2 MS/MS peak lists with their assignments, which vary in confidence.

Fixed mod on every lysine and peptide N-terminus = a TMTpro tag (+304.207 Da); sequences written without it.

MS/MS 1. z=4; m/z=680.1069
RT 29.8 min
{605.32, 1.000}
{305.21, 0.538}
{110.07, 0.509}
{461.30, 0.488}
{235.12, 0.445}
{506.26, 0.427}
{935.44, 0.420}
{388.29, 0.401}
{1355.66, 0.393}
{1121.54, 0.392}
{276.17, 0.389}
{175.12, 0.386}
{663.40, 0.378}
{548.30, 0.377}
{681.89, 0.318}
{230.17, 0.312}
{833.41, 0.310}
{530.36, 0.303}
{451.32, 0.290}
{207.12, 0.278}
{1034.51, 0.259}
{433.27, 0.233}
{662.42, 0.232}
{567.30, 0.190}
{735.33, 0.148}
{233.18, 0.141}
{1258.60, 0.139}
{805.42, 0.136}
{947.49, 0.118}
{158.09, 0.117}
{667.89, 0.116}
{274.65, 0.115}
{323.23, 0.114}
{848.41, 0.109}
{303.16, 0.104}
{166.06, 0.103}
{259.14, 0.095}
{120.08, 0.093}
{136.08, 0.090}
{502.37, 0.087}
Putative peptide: QDGPMPKPHSVSLNDTETR (confident)
Precursor error: -4.2 ppm
Protein: Vesicle-associated membrane protein-associated protein A (VAPA, Q9P0L0)
Peak assignments: 175.12 y1, 276.17 y2, 506.26 y4, 735.33 y6, 848.41 y7, 935.44 y8, 1034.51 y9, 1121.54 y10, 1258.60 y11, 1355.66 y12, 433.27 b1, 548.30 b2, 605.32 b3, 833.41 b5, 681.89 b7^2, 158.09 y1-NH3, 259.14 y2-NH3, 805.42 a5, 207.12 internal PH-CO, 235.12 internal PH, 502.37 internal PK-CO, 530.36 internal PK, 110.07 imm H, 305.21 cleaved tag

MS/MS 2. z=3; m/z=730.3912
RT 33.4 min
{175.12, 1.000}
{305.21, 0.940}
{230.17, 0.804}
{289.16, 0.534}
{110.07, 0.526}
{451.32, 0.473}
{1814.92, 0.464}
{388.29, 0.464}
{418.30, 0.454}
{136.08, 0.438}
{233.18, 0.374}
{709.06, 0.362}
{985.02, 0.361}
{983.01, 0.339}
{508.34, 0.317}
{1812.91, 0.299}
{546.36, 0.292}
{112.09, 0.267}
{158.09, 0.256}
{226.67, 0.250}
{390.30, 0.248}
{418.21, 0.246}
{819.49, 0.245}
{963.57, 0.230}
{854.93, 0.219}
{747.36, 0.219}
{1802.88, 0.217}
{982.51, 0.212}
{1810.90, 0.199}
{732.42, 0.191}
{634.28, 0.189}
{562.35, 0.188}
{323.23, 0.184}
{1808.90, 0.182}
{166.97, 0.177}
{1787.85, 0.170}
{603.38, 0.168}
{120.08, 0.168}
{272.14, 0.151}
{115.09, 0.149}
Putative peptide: LQGEM[+15.9949]MKLSEENR (possible) / LQGEMM[+15.9949]KLSEENR (possible)
Protein: Vesicle-associated membrane protein-associated protein A (VAPA, Q9P0L0)
Peak assignments, taking the likeliest candidate: 175.12 y1, 289.16 y2, 418.21 y3, 634.28 y5, 747.36 y6, 418.30 b1, 546.36 b2, 603.38 b3, 732.42 b4, 158.09 y1-NH3, 272.14 y2-NH3, 390.30 a1, 709.06 precursor-CH4SO^3, 112.09 imm R-NH3, 305.21 cleaved tag

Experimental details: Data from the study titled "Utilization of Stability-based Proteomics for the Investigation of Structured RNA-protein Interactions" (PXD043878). Biological source: Homo sapiens. Recorded for this sample: strain: LNCaP; material: nuclear lysate. The enzyme used for digestion was trypsin. Tandem mass spectra were obtained on Orbitrap Exploris 480 by means of HCD fragmentation.